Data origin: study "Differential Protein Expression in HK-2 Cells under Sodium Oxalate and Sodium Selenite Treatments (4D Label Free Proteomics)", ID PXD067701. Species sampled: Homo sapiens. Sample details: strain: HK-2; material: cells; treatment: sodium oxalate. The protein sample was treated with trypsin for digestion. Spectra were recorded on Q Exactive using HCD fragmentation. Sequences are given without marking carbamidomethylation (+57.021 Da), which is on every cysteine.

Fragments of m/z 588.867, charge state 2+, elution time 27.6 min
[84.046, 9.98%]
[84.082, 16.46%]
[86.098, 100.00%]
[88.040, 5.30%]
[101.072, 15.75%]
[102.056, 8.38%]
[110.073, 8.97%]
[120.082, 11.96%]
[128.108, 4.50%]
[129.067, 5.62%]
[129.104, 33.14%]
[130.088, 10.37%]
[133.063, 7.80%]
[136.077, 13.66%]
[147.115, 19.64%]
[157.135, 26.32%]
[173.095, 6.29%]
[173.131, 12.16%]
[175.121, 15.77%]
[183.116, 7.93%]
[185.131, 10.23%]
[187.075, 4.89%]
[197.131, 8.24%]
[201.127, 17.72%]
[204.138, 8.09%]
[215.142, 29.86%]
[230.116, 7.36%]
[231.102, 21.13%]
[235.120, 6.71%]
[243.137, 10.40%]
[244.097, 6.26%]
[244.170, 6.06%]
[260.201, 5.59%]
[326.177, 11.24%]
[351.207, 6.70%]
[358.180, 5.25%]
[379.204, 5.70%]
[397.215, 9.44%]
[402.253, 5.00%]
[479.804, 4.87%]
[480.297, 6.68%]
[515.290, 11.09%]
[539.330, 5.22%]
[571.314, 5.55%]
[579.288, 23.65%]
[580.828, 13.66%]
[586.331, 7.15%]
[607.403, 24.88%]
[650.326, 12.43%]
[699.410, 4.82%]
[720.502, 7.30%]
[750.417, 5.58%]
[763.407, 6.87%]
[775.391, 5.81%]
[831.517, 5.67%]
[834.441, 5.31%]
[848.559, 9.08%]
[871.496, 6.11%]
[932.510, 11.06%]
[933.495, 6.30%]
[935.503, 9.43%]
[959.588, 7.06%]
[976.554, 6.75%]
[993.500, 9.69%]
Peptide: VTQQLPHLLK
Certainty: 0.99
Intensity explained: 42% | Backbone bonds with an ion: 5 of 9 | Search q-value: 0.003 | Observed mass: 1175.719 Da | Residues whose order the peaks leave open: Q3-L5, P6-L8
Identified fragments: 147.115 = y1 | 260.201 = y2 | 607.403 = y5 | 539.330 = y9++ | 201.127 = b2 | 129.104 = y1-H2O | 130.088 = y1-NH3 | 831.517 = y7-NH3 | 959.588 = y8-NH3 | 480.297 = y8-NH3++ | 183.116 = b2-H2O | 173.131 = a2 | 358.180 = internal-TQQ | 84.046 = Q-NH3 immonium | 84.082 = K-NH3 immonium | 86.098 = L/I immonium | 101.072 = Q immonium | 110.073 = H immonium